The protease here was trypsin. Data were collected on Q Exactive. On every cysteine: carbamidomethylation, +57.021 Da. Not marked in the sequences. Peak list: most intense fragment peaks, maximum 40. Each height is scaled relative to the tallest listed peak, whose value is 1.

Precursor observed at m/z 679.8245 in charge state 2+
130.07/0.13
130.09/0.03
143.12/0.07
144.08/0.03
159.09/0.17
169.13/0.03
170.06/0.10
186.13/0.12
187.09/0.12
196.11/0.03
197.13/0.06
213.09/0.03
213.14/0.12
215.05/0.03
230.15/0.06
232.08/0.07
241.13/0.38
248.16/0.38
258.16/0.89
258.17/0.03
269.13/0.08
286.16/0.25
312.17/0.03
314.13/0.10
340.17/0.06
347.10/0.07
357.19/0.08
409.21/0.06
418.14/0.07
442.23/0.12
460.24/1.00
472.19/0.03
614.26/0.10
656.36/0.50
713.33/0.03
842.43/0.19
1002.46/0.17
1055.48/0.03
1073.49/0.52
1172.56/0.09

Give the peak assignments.
y2+ 248.16 | y4+ 460.24 | y6+ 656.36 | y8+ 842.43 | y9+ 1002.46 | y10+ 1073.49 | y11+ 1172.56 | b2+ 286.16 | b3+ 357.19 | y1-NH3+ 130.09 | y2-H2O+ 230.15 | y4-H2O+ 442.23 | y10-H2O+ 1055.48 | a2+ 258.16 | int. PV-CO 169.13 | int. PV 197.13 | int. PD 213.09 | int. AC 232.08 | int. PDT 314.13 | int. CGE 347.10 | int. PVPD 409.21 | int. ACGE 418.14 | immonium W 159.09

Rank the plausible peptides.
WVACGEPVPDTK
Confidence: 0.99

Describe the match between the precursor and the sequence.
Error +0.6 ppm vs. calculated m/z 679.8241.